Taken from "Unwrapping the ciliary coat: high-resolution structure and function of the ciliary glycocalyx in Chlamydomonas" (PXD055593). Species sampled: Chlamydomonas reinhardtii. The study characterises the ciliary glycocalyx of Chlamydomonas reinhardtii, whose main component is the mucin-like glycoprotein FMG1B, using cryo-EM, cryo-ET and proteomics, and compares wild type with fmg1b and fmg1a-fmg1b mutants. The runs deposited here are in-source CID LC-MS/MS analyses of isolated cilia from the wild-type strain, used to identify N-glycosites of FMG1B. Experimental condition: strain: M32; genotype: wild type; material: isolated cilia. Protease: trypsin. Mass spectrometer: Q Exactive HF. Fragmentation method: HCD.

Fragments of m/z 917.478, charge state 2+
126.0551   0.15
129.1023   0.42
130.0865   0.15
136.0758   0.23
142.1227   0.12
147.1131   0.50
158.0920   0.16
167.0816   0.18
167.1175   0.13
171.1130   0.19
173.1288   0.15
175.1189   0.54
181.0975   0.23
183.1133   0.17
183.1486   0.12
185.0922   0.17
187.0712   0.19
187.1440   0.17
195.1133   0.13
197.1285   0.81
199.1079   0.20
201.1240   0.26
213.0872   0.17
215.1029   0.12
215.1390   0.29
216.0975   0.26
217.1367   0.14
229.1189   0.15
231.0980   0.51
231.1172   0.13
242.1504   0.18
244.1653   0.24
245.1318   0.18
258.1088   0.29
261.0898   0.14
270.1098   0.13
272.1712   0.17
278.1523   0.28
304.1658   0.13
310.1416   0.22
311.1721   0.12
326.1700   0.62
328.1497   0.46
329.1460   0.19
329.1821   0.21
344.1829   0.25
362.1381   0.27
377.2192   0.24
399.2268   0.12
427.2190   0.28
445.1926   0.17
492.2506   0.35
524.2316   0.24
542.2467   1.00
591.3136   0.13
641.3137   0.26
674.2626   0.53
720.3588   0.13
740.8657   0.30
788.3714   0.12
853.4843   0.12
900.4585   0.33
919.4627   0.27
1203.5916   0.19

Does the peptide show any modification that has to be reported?
None to report.

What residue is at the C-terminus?
K = lysine.

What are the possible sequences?
#1 ITEMLSQLPTEVDVMK (prob. 0.99)

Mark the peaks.
y1 +K 147.1131
y2 +M 278.1523
y3 +V 377.2192
y4 +D 492.2506
y5 +V 591.3136
y6 +E 720.3588
b2 +IT 215.1390
b3 +E 344.1829
y1-H2O 129.1023
y1-NH3 130.0865
y8-H2O 900.4585
b2-H2O 197.1285
b3-H2O 326.1700
a2 187.1440
int PTE-H2O 310.1416
int LSQ-H2O 311.1721
int PTE 328.1497
int LSQ 329.1821
int TEM 362.1381
int PTEV 427.2190
int TEVD 445.1926
int PTEVD 542.2467
int PTEVDV 641.3137

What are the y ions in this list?
y1, y2, y3, y4, y5 and y6.

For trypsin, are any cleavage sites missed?
Missed sites: 0.